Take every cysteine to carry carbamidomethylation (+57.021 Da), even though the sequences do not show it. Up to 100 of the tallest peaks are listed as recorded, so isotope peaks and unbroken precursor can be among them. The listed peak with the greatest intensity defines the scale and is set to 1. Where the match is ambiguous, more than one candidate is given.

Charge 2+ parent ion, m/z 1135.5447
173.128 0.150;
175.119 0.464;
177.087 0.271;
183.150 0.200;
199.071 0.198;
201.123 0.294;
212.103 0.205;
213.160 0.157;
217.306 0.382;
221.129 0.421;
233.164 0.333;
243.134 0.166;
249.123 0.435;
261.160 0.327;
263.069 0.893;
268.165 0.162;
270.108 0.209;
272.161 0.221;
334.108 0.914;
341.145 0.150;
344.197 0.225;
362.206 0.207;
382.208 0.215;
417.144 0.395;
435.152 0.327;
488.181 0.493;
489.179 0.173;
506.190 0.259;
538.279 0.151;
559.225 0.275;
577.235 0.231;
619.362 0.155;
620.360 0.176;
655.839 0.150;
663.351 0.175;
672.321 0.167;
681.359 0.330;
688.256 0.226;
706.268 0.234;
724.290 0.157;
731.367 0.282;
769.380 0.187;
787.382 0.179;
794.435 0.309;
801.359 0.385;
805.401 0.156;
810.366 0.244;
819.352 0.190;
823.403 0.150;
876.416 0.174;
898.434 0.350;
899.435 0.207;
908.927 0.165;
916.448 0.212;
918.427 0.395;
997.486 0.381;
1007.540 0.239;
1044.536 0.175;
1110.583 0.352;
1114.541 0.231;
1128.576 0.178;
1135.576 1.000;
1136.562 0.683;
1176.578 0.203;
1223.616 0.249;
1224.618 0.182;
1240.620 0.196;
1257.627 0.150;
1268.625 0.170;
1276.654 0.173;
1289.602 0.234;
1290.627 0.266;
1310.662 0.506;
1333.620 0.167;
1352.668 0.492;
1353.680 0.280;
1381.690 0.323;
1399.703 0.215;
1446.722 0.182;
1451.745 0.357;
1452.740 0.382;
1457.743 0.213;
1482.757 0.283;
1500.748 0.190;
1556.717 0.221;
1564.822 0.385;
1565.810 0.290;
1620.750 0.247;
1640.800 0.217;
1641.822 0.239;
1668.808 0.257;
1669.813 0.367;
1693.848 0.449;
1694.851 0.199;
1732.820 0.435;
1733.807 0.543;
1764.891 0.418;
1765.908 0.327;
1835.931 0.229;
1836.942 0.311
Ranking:
* M[Oxidation]DATAAELVEERDTALTFLSA	very high, 99%
Theoretical neutral mass: 2269.0784 Da
Precursor error: -1.6 ppm
Share of listed intensity explained: 43%
Bond coverage: 12 of 20
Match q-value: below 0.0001
From protein: Malate dehydrogenase (mdh1aa, A0A8M1P861)
Position in protein: 313-333
Measured neutral mass: 2269.075 Da
Assigned peaks:
177.087 y2
199.071 b2-CH4SO
263.069 b2
270.108 b3-CH4SO
272.161 y3-H2O
334.108 b3
344.197 LTF-H2O internal
362.206 LTF internal
417.144 b4-H2O
435.152 b4
488.181 b5-H2O
506.190 b5
538.279 y5
559.225 b6-H2O
577.235 b6
688.256 b7-H2O
706.268 b7
801.359 b8-H2O
810.366 b15 2+
819.352 b8
908.927 b17-NH3 2+
918.427 b9
1223.616 y11
1224.618 y11 isotope
1352.668 y12
1353.680 y12 isotope
1451.745 y13
1452.740 y13 isotope
1564.822 y14
1668.808 b16-CH4SO
1669.813 b16-CH4SO isotope
1693.848 y15
1694.851 y15 isotope
1732.820 b16
1764.891 y16
1765.908 y16 isotope
1835.931 y17
1836.942 y17 isotope

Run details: The sample derives from Danio rerio. Recorded for this sample: material: whole brain homogenate. The protease here was trypsin. For these measurements the instrument was Q Exactive.